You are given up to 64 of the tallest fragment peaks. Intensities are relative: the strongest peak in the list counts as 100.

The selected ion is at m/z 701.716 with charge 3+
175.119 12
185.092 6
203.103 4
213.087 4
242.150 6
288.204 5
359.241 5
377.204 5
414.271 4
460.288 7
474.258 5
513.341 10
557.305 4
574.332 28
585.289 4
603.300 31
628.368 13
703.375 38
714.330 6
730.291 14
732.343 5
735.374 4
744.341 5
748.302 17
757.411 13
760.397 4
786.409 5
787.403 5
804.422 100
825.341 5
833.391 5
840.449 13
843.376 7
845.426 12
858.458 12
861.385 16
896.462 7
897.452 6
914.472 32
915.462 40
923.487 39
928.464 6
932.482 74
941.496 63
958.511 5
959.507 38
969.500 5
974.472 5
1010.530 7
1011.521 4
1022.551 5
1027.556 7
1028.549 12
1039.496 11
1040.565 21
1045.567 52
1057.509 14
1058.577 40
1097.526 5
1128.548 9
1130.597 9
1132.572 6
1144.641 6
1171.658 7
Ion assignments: y1 (175.119); y2 (288.204); y3 (359.241); y4 (460.288); y5 (574.332); y6 (703.375); y7 (804.422); y8 (932.482); y9 (1045.567); y10 (1144.641); b4 (414.271); b5 (513.341); b6 (628.368); b7 (757.411); b8 (858.458); b9 (959.507); b10 (1058.577); b11 (1171.658); y5-NH3 (557.305); y7-H2O (786.409); y7-NH3 (787.403); y8-H2O (914.472); y8-NH3 (915.462); y9-H2O (1027.556); y9-NH3 (1028.549); b8-H2O (840.449); b9-H2O (941.496); b10-H2O (1040.565); int(TT-H2O) (185.092); int(TT) (203.103); int(LQ) (242.150)
Peptide call: KATIVDETTVLQTENTAIR
Estimated confidence: almost certain, 99%
Also possible: nothing close
Elemental formula: C89H155N25O33
Monoisotopic mass: 2102.1219 Da
Matched intensity: 70%
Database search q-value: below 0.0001
Source protein: 1-acyl-sn-glycerol-3-phosphate acyltransferase (FUT82_00990, A0A0B7GYV1)
Position in protein: 23-41

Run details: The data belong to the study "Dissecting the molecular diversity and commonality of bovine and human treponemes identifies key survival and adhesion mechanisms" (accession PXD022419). Conditions of this sample: organism: Treponema phagedenis; material: cell pellet. Proteins were digested with trypsin. Acquisition was done on Q Exactive.